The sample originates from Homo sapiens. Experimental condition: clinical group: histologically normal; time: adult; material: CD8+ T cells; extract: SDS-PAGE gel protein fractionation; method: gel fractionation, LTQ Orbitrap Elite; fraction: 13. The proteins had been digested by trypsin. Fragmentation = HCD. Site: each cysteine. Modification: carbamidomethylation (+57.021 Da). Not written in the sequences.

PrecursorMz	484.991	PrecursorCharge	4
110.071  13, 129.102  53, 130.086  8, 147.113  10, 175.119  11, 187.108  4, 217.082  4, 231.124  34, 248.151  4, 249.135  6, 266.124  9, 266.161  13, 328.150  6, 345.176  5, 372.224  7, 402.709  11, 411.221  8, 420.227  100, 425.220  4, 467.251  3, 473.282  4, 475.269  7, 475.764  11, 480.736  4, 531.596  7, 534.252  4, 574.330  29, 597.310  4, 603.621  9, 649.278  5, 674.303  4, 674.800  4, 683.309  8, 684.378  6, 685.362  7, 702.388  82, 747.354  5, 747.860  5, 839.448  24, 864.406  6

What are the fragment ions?
147.113 is y1; 534.252 is y5; 649.278 is y6; 864.406 is y8; 683.309 is y12²⁺; 747.354 is y13²⁺; 531.596 is y14³⁺; 603.621 is y16³⁺; 345.176 is b3; 129.102 is y1-H2O; 130.086 is y1-NH3; 674.303 is y12-H2O²⁺; 674.800 is y12-NH3²⁺; 328.150 is b3-NH3; 480.736 is precursor-NH3⁴⁺; 747.860 is y13²⁺ isotope

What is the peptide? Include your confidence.
KTDVKEEDKSKDNSGEK 0.99

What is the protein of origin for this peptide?
Histone deacetylase 2 (HDAC2, Q92769), residues 458 to 474.

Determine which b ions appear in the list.
b3.

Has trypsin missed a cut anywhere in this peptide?
Cleavage was missed after K1, K5, K9 and K11, for a total of 4.